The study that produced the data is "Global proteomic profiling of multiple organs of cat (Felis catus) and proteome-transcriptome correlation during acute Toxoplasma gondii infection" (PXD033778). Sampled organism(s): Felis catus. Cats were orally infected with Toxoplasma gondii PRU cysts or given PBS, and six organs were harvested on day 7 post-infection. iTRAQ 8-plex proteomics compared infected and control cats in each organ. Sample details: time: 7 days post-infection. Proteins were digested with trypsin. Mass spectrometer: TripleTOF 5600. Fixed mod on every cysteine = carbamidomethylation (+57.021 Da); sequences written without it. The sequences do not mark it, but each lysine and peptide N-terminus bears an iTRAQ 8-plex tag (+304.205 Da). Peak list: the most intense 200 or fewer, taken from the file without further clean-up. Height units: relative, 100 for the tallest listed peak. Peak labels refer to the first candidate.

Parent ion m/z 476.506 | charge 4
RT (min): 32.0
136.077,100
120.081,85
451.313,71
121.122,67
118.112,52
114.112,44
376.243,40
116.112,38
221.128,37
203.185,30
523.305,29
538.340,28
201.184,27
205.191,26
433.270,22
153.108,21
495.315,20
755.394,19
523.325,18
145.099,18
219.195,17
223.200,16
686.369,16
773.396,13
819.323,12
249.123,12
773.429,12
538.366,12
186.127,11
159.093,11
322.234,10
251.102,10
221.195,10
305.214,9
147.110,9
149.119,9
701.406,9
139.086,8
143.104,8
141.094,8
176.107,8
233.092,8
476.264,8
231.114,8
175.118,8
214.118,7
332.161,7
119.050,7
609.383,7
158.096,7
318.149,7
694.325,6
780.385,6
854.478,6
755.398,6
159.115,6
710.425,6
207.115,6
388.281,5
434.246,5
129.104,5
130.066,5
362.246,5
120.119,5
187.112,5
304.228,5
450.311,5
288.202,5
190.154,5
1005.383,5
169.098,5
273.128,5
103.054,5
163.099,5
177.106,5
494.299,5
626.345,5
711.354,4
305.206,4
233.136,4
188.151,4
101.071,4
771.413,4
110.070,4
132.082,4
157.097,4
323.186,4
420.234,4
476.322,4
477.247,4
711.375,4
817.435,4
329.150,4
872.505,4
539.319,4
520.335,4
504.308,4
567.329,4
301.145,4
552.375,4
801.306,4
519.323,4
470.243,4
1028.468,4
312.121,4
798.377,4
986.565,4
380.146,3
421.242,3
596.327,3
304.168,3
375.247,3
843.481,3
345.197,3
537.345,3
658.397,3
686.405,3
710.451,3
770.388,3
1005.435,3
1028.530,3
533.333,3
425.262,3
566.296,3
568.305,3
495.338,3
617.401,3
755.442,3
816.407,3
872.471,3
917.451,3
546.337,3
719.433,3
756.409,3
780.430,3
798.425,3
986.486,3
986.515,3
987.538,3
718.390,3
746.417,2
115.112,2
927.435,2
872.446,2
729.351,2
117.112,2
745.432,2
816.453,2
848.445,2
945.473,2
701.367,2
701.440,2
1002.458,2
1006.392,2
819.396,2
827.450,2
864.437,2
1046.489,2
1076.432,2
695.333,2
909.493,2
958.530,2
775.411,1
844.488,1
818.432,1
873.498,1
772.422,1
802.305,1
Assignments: {"451.313": "y1+", "538.340": "y2+", "609.383": "y3+", "710.425": "y4+", "958.530": "y6+", "433.270": "b1+", "596.327": "b2+", "711.354": "b3+", "798.377": "b4+", "1046.489": "b6+", "520.335": "y2-H2O+", "694.325": "b3-NH3+", "927.435": "b5-H2O+", "770.388": "a4+", "101.071": "imm(Q)", "136.077": "imm(Y)", "114.112": "reporter ion", "115.112": "reporter ion", "116.112": "reporter ion", "117.112": "reporter ion", "118.112": "reporter ion", "120.119": "reporter ion", "121.122": "reporter ion", "695.333": "b3-NH3+ isotope"}
Candidate: QYDSFTFTASK
Confidence: very strong
Modifications: only the fixed ones
Molecular formula: C73[13C]14H131N19[15N]2O26
Calculated monoisotopic mass: 1901.9985 Da
Matched intensity: 32%
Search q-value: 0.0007
Source protein: GOLD domain-containing protein (TMED7, A0ABI7Y1Z9)
Neutral mass: 1901.995 Da
Order not fixed by the main ion series: none